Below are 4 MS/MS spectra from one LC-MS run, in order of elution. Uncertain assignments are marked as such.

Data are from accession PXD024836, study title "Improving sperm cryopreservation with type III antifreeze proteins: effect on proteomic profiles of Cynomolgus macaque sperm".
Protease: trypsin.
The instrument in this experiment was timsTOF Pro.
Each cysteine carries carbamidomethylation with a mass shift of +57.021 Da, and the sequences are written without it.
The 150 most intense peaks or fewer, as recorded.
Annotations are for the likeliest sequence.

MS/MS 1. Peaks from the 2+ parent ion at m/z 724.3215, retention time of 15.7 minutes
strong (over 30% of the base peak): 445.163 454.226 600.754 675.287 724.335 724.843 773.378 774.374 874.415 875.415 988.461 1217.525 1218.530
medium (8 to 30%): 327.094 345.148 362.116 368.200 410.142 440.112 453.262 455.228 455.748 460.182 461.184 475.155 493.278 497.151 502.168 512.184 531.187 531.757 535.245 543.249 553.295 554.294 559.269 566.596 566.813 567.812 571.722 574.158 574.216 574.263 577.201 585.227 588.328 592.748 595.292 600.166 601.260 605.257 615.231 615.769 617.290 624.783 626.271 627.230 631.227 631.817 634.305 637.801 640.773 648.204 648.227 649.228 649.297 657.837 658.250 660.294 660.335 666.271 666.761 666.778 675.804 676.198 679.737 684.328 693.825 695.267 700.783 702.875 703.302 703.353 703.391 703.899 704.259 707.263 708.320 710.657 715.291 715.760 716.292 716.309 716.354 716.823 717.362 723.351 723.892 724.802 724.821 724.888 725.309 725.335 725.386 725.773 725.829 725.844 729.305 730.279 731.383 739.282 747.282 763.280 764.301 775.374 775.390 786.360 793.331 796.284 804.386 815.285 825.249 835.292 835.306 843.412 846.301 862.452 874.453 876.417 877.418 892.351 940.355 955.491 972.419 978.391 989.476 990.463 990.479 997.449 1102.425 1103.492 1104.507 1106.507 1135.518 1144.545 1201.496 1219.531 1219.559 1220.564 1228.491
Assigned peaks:
- y4, 454.226
- y5, 553.295
- y6, 716.354
- y7, 773.378
- y8, 874.415
- y9, 988.461
- y10, 1103.492
- y11, 1217.525
- b4, 460.182
- b5, 574.216
- y10-H2O(2+), 543.249
- y11-NH3(2+), 600.754
- y12-NH3(2+), 666.271
- b6-NH3, 658.250
- internal NDNT, 445.163
- internal MNDN, 475.155
- y4 M+1, 455.228
- y11-NH3(2+) M+1, 601.260
- y12-NH3(2+) M+1, 666.778
- y6 M+1, 717.362
- y8 M+1, 875.415
- y8 M+2, 876.417
- y8 M+3, 877.418
- y11 M+1, 1218.530
- y11 M+2, 1219.531
Proposed sequence: VMNDNTGYVSGYK
Assignment confidence: 99%
Calculated mass: 1446.6449 Da
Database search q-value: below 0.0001
Specificity: one end was not made by the enzyme

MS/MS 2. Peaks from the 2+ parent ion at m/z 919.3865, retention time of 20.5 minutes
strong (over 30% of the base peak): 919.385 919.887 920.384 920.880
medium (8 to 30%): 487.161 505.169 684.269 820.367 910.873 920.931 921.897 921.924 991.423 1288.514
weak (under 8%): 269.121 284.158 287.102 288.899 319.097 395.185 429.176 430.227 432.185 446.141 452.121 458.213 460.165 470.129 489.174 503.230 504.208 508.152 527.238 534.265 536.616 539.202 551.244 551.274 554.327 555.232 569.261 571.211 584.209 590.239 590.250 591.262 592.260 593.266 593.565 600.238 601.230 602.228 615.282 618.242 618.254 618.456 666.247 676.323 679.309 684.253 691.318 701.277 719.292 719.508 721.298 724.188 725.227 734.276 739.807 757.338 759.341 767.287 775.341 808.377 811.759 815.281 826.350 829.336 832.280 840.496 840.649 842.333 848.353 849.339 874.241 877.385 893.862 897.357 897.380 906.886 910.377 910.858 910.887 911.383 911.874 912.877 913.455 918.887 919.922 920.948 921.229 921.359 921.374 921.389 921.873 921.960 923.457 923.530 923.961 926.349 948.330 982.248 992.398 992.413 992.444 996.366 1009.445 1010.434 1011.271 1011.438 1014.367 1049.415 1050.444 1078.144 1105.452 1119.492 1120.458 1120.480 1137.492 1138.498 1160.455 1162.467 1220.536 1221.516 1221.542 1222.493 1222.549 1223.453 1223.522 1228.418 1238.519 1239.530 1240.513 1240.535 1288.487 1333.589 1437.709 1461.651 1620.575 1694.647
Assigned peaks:
- y4, 551.274
- y5, 679.309
- y8, 991.423
- y9, 1119.492
- y10, 1220.536
- y11, 1333.589
- y14(2+), 826.350
- b5, 505.169
- b6, 618.254
- b7, 719.292
- y7-NH3, 877.385
- y9-H2O(2+), 551.244
- b5-H2O, 487.161
- b6-H2O, 600.238
- b7-H2O, 701.277
- b8-H2O, 829.336
- b9-H2O, 926.349
- b10-NH3, 1014.367
- precursor-H2O(2+), 910.377
- precursor-NH3(2+), 910.873
- precursor(2+), 919.385
- internal GTCI, 432.185
- precursor(2+) M+1, 919.887
- precursor(2+) M+2, 920.384
- precursor(2+) M+3, 920.880
- y10 M+1, 1221.542
- y10 M+2, 1222.549
Proposed sequence: GEGTCITQN(-nh3)SQQCMLK
Assignment confidence: 20%
Also possible: GEGTCITQNSQ(-nh3)QCMLK - 5%; GEGTCITQNSQQ(-nh3)CMLK - 5%
Too few site-determining ions to place the modification firmly.

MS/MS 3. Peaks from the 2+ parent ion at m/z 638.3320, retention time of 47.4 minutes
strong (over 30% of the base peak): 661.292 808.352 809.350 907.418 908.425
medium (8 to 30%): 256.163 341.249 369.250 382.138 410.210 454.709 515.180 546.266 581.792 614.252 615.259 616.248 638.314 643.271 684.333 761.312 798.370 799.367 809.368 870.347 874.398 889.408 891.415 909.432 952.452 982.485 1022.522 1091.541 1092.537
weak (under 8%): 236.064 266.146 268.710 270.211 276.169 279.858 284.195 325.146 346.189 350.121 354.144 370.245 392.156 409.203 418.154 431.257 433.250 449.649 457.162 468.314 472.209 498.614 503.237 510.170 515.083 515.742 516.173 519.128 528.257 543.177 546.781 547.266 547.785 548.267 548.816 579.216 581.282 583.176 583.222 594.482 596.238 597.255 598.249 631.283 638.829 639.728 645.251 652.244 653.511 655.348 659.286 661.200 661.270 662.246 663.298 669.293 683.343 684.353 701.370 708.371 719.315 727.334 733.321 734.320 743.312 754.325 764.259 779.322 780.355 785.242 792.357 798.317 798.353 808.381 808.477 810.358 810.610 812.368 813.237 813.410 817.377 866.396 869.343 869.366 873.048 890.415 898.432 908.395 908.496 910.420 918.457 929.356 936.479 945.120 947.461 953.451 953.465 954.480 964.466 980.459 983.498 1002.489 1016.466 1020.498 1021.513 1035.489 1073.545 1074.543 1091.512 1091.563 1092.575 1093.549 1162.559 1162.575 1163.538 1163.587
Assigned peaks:
- y3, 409.203
- y4, 546.266
- y5, 661.292
- y6, 808.352
- y7, 907.418
- y8, 1020.498
- y9, 1091.541
- y10, 1162.575
- y10(2+), 581.792
- b3, 256.163
- b4, 369.250
- b5, 468.314
- b9, 982.485
- y2-H2O, 276.169
- y4-H2O, 528.257
- y5-H2O, 643.271
- y7-H2O, 889.408
- y8-H2O, 1002.489
- y9-H2O, 1073.545
- b9-H2O, 964.466
- a4, 341.249
- internal AIV, 284.195
- internal AIVF, 431.257
- internal FDHD, 515.180
- y4 M+1, 547.266
- y6 M+1, 809.350
- y6 M+2, 810.358
- y7-H2O M+1, 890.415
- y7 M+1, 908.425
- y7 M+2, 909.432
- y9-H2O M+1, 1074.543
- y10 M+1, 1163.587
Proposed sequence: LAAIVFDHDFK
Assignment confidence: 99%
Calculated mass: 1274.6659 Da
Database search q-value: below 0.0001
Specificity: one end was not made by the enzyme

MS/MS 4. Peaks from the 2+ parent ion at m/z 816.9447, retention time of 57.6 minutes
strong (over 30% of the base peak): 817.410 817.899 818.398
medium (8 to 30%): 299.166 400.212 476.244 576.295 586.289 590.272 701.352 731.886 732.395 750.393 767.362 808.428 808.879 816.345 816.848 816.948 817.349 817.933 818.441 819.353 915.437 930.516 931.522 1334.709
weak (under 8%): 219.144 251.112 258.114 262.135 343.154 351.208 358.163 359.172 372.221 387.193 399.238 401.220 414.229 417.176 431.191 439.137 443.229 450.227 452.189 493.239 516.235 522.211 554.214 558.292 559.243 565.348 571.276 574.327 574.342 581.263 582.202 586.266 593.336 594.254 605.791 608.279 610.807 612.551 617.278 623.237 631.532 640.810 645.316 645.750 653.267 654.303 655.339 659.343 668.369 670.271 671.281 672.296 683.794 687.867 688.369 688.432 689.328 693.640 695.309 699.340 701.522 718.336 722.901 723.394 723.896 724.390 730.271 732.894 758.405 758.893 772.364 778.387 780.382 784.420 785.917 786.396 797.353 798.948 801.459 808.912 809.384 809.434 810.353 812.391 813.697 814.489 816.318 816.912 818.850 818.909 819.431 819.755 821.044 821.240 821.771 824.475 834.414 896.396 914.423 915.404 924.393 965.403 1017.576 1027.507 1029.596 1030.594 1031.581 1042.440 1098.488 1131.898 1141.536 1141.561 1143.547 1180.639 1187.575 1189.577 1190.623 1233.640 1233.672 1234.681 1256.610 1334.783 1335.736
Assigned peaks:
- y5, 574.342
- y8, 930.516
- y11, 1233.672
- y12, 1334.709
- y13(2+), 731.886
- b3, 299.166
- b4, 400.212
- y12-NH3(2+), 659.343
- y14-H2O(2+), 758.405
- y14-NH3(2+), 758.893
- b6-H2O, 586.289
- a4, 372.221
- precursor-NH3(2+), 808.428
- y8 M+1, 931.522
Proposed sequence: VAQTGFVENINSILK
Assignment confidence: 80%